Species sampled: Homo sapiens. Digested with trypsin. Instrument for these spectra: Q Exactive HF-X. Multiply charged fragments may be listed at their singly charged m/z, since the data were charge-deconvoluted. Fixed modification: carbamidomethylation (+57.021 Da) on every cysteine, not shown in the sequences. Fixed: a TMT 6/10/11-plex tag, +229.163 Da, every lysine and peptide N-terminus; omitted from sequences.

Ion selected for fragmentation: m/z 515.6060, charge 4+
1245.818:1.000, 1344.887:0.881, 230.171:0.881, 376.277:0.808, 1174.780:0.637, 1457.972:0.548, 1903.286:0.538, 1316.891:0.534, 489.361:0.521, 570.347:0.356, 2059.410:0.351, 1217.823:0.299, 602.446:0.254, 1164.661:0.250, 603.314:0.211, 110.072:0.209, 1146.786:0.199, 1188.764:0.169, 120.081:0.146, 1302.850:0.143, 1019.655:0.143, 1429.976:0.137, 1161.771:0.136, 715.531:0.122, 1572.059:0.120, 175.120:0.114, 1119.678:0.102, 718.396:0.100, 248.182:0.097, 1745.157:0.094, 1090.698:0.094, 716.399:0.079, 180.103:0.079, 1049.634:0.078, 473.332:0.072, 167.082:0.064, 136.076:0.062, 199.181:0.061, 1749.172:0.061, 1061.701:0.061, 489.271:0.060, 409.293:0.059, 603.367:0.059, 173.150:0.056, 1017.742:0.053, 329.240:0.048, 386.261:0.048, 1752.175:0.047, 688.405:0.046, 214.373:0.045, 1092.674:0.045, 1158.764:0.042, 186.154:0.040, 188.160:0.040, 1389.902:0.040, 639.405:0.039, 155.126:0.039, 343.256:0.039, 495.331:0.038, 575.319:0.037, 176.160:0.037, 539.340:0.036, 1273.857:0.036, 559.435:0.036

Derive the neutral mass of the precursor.
2058.395 Da, from (m/z − 1.00728) × 4.

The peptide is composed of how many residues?
A total of 10 residues.

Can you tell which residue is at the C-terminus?
K, lysine.

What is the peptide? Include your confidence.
{"KTKEAVLLLK": "firm"}

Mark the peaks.
intact tag: 230.171
y(1): 376.277
y(2): 489.361
a(1): 559.435
y(3): 602.446
y(4): 715.531
a(3): 1017.742
a(4): 1146.786
b(4): 1174.780
a(5): 1217.823
b(5): 1245.818
a(6): 1316.891
b(6): 1344.887
a(7): 1429.976
b(7): 1457.972
precursor: 2059.410

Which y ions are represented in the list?
y1, y2, y3 and y4.

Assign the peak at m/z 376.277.
m/z 376.277 is identified as y(1), representing the last residue (K), charge 1+.